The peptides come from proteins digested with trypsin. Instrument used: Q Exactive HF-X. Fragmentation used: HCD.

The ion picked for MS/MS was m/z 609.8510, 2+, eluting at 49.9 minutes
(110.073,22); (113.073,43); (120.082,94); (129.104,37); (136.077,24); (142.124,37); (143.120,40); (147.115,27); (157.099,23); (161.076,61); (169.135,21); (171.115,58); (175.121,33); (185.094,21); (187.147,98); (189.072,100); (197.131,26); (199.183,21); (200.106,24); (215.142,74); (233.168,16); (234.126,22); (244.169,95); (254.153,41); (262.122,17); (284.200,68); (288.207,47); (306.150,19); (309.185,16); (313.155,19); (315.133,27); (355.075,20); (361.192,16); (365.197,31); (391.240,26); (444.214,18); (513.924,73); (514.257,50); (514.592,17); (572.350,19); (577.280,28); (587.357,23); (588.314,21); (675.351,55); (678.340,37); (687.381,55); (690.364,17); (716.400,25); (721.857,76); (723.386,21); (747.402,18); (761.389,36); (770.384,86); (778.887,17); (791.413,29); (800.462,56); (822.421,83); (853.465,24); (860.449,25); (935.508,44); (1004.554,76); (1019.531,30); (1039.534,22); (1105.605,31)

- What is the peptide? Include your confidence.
  LTGFIDTNIPK (99%)

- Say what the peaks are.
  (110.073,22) ?; (113.073,43) ?; (120.082,94) imm. F; (129.104,37) y1-18; (136.077,24) ?; (142.124,37) ?; (143.120,40) ?; (147.115,27) y1; (157.099,23) ?; (161.076,61) ?; (169.135,21) ?; (171.115,58) ?; (175.121,33) ?; (185.094,21) ?; (187.147,98) a2; (189.072,100) ?; (197.131,26) b2-18; (199.183,21) ?; (200.106,24) ?; (215.142,74) b2; (233.168,16) ?; (234.126,22) ?; (244.169,95) y2; (254.153,41) b3-18; (262.122,17) ?; (284.200,68) ?; (288.207,47) ?; (306.150,19) internal TGF; (309.185,16) ?; (313.155,19) ?; (315.133,27) ?; (355.075,20) ?; (361.192,16) ?; (365.197,31) ?; (391.240,26) ?; (444.214,18) internal IDTN; (513.924,73) ?; (514.257,50) ?; (514.592,17) ?; (572.350,19) y5; (577.280,28) ?; (587.357,23) ?; (588.314,21) ?; (675.351,55) ?; (678.340,37) ?; (687.381,55) y6; (690.364,17) ?; (716.400,25) ?; (721.857,76) ?; (723.386,21) ?; (747.402,18) ?; (761.389,36) ?; (770.384,86) ?; (778.887,17) ?; (791.413,29) ?; (800.462,56) y7; (822.421,83) ?; (853.465,24) ?; (860.449,25) ?; (935.508,44) ?; (1004.554,76) y9; (1019.531,30) ?; (1039.534,22) ?; (1105.605,31) y10
Likely co-fragmented peptide: GMVPSGASTGEHEAVELR [z=3] - y1 175.121, b2 189.072, y2 288.207, y5 587.357, y6 716.400, y7 853.465, y9 1039.534